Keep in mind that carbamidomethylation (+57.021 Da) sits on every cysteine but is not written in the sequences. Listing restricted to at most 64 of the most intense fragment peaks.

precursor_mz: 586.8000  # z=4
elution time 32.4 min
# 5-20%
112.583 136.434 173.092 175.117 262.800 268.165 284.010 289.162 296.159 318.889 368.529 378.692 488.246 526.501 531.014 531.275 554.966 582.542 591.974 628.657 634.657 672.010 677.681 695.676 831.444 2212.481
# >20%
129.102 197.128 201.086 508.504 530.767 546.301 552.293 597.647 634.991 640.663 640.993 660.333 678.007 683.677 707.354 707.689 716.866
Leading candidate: [Gln->pyro-Glu]-QLAEEETKITDKGKEDKENR 90%
Molecular formula: C97H162N28O39
Calculated monoisotopic mass: 2343.1554 Da
Precursor error: +6.6 ppm
Intensity explained: 70%
Bond coverage: 12 of 19
Protein match: E3 ubiquitin-protein ligase HUWE1 (HUWE1, Q7Z6Z7)
Order not shown by the fragments: Q1-L2, T7-K8, T10-D11, G13-D16, K17-E18
Matched peaks: 175.117 (y1) | 289.162 (y2) | 546.301 (y4) | 488.246 (y8 2+) | 552.293 (y9 2+) | 368.529 (y9 3+) | 660.333 (y11 2+) | 716.866 (y12 2+) | 831.444 (y14 2+) | 597.647 (y15 3+) | 640.663 (y16 3+) | 683.677 (y17 3+) | 707.354 (y18 3+) | 530.767 (y18 4+) | 296.159 (b3) | 197.128 (a2) | 268.165 (a3) | 582.542 (precursor-NH3 4+) | 173.092 (internal AE-CO) | 201.086 (internal AE) | 531.014 (y18 4+ isotope) | 640.993 (y16 3+ isotope) | 707.689 (y18 3+ isotope)

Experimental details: Origin (species): Homo sapiens. Peptides were produced with trypsin as the protease. The spectra were recorded with HCD fragmentation.